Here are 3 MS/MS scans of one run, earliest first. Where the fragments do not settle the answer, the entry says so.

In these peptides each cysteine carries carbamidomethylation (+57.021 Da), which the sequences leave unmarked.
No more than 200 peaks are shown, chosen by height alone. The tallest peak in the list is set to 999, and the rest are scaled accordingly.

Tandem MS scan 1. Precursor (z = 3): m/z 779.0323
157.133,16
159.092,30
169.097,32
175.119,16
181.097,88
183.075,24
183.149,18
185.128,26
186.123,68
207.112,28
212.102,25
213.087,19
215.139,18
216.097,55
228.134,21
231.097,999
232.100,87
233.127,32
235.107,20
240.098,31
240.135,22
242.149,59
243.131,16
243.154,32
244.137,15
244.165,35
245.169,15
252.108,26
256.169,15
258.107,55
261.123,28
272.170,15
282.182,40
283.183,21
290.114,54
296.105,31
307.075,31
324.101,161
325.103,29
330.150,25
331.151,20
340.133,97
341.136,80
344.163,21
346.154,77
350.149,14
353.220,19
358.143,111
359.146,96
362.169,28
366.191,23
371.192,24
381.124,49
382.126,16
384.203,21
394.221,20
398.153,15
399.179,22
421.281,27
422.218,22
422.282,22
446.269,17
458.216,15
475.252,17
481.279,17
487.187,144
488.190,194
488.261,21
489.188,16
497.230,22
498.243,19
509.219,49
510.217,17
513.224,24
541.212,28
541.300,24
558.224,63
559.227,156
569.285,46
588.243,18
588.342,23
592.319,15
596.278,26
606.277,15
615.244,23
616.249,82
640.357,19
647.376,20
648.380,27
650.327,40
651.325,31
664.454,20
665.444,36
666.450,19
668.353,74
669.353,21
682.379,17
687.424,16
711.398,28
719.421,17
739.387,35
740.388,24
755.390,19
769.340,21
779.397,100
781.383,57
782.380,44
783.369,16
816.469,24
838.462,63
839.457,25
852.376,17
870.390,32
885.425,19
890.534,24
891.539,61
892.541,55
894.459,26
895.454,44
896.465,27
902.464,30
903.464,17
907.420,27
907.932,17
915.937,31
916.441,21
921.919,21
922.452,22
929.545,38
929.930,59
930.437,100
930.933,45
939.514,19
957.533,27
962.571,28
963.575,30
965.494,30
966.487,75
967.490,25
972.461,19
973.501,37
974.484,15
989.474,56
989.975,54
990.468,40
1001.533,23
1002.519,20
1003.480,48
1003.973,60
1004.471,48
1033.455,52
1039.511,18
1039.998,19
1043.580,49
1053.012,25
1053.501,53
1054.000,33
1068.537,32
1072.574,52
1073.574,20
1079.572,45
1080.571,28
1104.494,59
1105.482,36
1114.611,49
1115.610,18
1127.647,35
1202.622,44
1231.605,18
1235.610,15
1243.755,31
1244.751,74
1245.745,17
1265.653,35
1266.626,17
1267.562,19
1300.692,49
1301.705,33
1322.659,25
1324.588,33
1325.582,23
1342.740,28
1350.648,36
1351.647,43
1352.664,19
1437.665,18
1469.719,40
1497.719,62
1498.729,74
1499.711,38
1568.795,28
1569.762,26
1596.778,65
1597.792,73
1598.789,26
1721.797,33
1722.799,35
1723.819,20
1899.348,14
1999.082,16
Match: YCGKPYTYAYGLGLNHFVPD (99%)
Theoretical neutral mass: 2334.0779 Da
Identified fragments:
| m/z | ion |
|---|---|
| 231.097 | y2+ |
| 1068.537 | y10+ |
| 1231.605 | y11+ |
| 324.101 | b2+ |
| 381.124 | b3+ |
| 509.219 | b4+ |
| 606.277 | b5+ |
| 769.340 | b6+ |
| 870.390 | b7+ |
| 1033.455 | b8+ |
| 1104.494 | b9+ |
| 1267.562 | b10+ |
| 1324.588 | b11+ |
| 1437.665 | b12+ |
| 1721.797 | b15+ |
| 929.930 | b16++ |
| 1003.480 | b17++ |
| 1053.012 | b18++ |
| 213.087 | y2-H2O+ |
| 596.278 | y5-H2O+ |
| 852.376 | b7-H2O+ |
| 296.105 | a2+ |
| 228.134 | int GLG |
| 346.154 | int CGK |
| 384.203 | int HFV |
| 399.179 | int NHF |
| 422.218 | int GLNH |
| 232.100 | y2+ 13C |
| 325.103 | b2+ 13C |
| 382.126 | b3+ 13C |
| 930.437 | b16++ 13C |
| 930.933 | b16++ 13C2 |
| 1003.973 | b17++ 13C |
| 1004.471 | b17++ 13C2 |
| 1325.582 | b11+ 13C |
| 1722.799 | b15+ 13C |

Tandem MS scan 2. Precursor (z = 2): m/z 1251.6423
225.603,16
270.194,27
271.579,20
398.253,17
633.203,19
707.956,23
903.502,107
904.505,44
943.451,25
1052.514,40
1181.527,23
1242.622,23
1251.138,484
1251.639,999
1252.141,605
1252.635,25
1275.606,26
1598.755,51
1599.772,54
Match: LRQPPPCYLTAWDGSNFLPLR at M+1 (60%)
Identified fragments:
| m/z | ion |
|---|---|
| 903.502 | y8+ |
| 1052.514 | y18++ |
| 270.194 | b2+ |
| 398.253 | b3+ |
| 1598.755 | b13+ |
| 1242.622 | p-NH3++ |
| 1251.138 | p++ |
| 904.505 | y8+ 13C |
| 1251.639 | p++ 13C |
| 1252.141 | p++ 13C2 |
| 1252.635 | p++ 13C3 |
| 1599.772 | b13+ 13C |

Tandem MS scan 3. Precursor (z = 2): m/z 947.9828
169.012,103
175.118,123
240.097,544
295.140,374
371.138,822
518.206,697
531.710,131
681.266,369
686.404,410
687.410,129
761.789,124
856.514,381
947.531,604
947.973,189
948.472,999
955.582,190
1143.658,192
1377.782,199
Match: [Formyl]-GGPMFYASTVGLPTVLEK (40%)
Identified fragments:
| m/z | ion |
|---|---|
| 686.404 | y6+ |
| 856.514 | y8+ |
| 955.582 | y9+ |
| 1143.658 | y11+ |
| 240.097 | b3+ |
| 371.138 | b4+ |
| 518.206 | b5+ |
| 681.266 | b6+ |
| 687.410 | y6+ 13C |

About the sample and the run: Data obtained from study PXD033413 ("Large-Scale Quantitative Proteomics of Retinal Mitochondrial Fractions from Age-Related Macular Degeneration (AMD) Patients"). Sample: Homo sapiens. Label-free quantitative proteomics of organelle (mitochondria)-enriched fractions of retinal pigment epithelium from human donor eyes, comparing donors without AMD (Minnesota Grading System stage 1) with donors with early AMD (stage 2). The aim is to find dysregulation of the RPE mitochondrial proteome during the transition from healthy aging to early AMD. Experimental condition: material: retinal pigment epithelium, organelle-enriched fraction; clinical group: early AMD (Minnesota Grading System stage 2). The proteins underwent trypsin digestion. MS/MS acquired on Orbitrap Fusion Lumos.